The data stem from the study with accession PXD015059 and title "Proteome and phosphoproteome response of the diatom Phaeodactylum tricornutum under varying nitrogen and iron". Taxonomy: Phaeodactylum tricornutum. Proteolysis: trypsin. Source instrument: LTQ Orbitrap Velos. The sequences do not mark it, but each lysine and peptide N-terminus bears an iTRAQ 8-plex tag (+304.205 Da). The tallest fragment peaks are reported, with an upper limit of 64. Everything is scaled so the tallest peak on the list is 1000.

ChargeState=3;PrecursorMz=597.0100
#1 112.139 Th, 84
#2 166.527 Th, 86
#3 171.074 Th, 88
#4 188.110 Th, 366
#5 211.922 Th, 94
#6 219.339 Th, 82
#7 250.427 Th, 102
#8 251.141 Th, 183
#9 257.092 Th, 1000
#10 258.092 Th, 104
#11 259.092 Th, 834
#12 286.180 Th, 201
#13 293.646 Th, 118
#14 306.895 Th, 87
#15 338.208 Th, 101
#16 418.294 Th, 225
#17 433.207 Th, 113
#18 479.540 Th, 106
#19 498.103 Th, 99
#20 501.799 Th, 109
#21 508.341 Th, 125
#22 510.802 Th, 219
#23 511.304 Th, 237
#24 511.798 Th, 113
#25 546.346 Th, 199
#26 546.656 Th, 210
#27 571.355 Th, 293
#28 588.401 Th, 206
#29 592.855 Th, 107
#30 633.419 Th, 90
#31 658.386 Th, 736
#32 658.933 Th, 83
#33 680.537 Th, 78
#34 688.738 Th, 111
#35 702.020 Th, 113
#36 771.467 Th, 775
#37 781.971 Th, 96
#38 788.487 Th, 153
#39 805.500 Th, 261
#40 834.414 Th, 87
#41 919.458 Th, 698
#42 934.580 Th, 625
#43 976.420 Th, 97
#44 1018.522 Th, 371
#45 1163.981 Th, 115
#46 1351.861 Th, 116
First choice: AAVEEDVISPVTVR (prob. 85%)
Mods: only the fixed ones | Chemical formula: C71[13C]7H133N20[15N]O26 | Calculated monoisotopic mass: 1787.9936 Da | Backbone bonds with an ion: 5 of 13 | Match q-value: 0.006 | Neutral mass: 1788.008 Da | Residues the ladder does not order: A1-V3, E4-D6, P10-R14
Annotated peaks: 286.180 [y5++], 546.346 [b3+], 571.355 [y5+], 658.386 [y6+], 771.467 [y7+], 919.458 [b6+], 1018.522 [b7+]